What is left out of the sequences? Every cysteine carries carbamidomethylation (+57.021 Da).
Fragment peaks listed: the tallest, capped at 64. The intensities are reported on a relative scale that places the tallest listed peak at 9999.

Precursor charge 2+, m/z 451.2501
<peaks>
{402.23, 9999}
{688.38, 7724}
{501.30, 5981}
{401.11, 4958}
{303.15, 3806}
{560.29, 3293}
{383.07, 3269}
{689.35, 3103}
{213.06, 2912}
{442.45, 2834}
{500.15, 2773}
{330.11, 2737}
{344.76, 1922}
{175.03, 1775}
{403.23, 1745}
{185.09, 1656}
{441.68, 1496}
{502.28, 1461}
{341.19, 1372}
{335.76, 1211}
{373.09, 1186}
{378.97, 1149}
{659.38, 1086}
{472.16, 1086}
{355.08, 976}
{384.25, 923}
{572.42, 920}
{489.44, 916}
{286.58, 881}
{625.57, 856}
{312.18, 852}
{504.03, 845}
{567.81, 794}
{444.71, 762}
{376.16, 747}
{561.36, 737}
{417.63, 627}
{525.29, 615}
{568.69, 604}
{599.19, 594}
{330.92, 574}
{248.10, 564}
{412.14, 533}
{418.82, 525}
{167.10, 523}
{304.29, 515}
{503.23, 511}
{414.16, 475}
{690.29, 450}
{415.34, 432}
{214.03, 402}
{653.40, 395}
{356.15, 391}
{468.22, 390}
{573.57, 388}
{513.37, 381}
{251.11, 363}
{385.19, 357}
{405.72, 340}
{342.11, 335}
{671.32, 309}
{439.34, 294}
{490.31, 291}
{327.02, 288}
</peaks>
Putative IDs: {"[-17.0265]-QMSAVVKR": "confident, 99%"}
Modifications: cyclisation to pyroglutamate on the N-terminus | Molecular formula: C38H68N12O11S | Theoretical neutral mass: 900.4851 Da | Mass error: +0.6 ppm | Matched intensity: 50% | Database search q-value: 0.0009 | From protein: Dihydrolipoyl dehydrogenase (HNR31_000918, A0A7W0BXL3)
Peak labels: 402.23 y3, 501.30 y4, 401.11 b4, 303.15 y2, 383.07 b4-H2O, 442.45 precursor-H2O++, 500.15 b5, 330.11 b3, 175.03 y1, 403.23 y3 iso1, 502.28 y4 iso1, 373.09 a4, 659.38 y6, 472.16 a5, 572.42 y5, 599.19 b6, 573.57 y5 iso1

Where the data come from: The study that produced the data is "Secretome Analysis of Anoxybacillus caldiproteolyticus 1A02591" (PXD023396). Source species: Thermaerobacillus caldiproteolyticus. Recorded for this sample: strain: 1A02591; material: culture supernatant (secretome); medium: casein medium (0.3% casein, 0.2% yeast extract, artificial seawater, pH 7.5); time: 12 h growth at 55°C; extract: TCA/acetone precipitated proteins, trypsin digest; genome: JAEILW000000000. The enzyme used for digestion was trypsin. Spectra were recorded on LTQ Orbitrap Elite using CID fragmentation. Low-resolution MS/MS; allow 0.5 m/z on fragment masses.